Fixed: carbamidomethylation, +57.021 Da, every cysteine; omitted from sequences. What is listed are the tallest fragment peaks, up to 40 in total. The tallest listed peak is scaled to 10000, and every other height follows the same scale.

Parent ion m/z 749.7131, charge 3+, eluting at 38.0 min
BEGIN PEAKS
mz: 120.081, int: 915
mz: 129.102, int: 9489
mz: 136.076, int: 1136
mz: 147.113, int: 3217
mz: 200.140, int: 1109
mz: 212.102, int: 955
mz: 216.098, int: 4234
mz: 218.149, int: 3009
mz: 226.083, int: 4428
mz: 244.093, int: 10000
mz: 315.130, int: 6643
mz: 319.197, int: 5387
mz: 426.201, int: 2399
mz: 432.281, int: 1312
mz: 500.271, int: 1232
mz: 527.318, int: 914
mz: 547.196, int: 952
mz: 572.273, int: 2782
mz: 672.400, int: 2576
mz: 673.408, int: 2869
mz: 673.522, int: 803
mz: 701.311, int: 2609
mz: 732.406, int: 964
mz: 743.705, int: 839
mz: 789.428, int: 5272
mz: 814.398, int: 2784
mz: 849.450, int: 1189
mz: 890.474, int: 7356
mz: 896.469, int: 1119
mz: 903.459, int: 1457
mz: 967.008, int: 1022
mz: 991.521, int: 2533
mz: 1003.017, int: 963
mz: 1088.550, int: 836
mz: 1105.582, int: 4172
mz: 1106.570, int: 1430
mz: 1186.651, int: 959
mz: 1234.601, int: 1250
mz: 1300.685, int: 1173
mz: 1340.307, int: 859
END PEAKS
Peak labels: 147.11 y1, 218.15 y2, 319.20 y3, 432.28 y4, 732.41 y6, 789.43 y7, 890.47 y8, 991.52 y9, 1234.60 y11, 967.01 y17^2, 244.09 b2, 315.13 b3, 572.27 b5, 701.31 b6, 814.40 b7, 129.10 y1-H2O, 200.14 y2-H2O, 1088.55 y10-NH3, 226.08 b2-H2O, 426.20 b4-NH3, 216.10 a2, 743.71 prec-H2O^3, 500.27 internal KEEI
Call: NEAKEEIKAENTTGNWLTAK (confidence 99%)
Modifications: none
Elemental formula: C96H155N27O35
Precursor error: -0.2 ppm
Cleavages seen: 14 of 19
Source protein: Homeobox protein Hox-C10 (HOXC10, Q9NYD6)
Taxon: Homo sapiens
Observed mass: 2246.117 Da

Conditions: Biological source: Homo sapiens. The method of fragmentation was HCD.